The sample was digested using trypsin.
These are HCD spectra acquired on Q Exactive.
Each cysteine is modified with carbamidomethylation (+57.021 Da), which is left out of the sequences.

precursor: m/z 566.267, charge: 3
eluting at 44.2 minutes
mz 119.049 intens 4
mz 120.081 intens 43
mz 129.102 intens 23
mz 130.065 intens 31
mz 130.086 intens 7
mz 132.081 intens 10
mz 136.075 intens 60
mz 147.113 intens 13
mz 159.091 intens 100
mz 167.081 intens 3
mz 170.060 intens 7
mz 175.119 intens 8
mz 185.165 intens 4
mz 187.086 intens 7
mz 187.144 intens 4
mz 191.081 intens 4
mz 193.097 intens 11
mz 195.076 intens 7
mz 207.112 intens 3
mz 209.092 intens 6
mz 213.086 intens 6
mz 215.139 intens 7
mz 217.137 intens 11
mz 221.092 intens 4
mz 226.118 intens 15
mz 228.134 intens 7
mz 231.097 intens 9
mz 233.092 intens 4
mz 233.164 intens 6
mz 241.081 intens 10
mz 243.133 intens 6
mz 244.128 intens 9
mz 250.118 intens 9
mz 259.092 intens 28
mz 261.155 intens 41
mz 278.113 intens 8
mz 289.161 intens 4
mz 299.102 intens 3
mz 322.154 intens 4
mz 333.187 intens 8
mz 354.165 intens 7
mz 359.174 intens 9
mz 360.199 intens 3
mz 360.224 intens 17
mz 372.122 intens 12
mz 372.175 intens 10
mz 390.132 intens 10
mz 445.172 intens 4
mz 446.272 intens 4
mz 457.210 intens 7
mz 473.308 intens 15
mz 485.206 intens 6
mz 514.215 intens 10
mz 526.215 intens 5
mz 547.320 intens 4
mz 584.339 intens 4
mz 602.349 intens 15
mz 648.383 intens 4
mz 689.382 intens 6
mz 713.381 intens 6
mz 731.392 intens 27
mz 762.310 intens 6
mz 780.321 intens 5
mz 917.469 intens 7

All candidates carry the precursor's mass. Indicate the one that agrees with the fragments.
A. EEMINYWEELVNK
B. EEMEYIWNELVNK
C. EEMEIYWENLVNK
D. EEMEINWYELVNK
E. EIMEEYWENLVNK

A fits best.

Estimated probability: 0.99
Annotation:
129.10 y1-H2O+
130.09 y1-NH3+
136.08 imm(Y)
147.11 y1+
159.09 imm(W)
215.14 int EL-CO
228.13 int IN
231.10 a2+
241.08 b2-H2O+
243.13 int EL
244.13 y2-NH3+
250.12 int NY-CO
259.09 b2+
261.16 y2+
278.11 int NY
354.17 int EEL-H2O
359.17 int MIN
360.22 y3+
372.12 b3-H2O+
372.18 int EEL
390.13 b3+
445.17 int WEE
473.31 y4+
485.21 b4-H2O+
584.34 y5-H2O+
602.35 y5+
713.38 y6-H2O+
731.39 y6+
762.31 b6-H2O+
780.32 b6+
917.47 y7+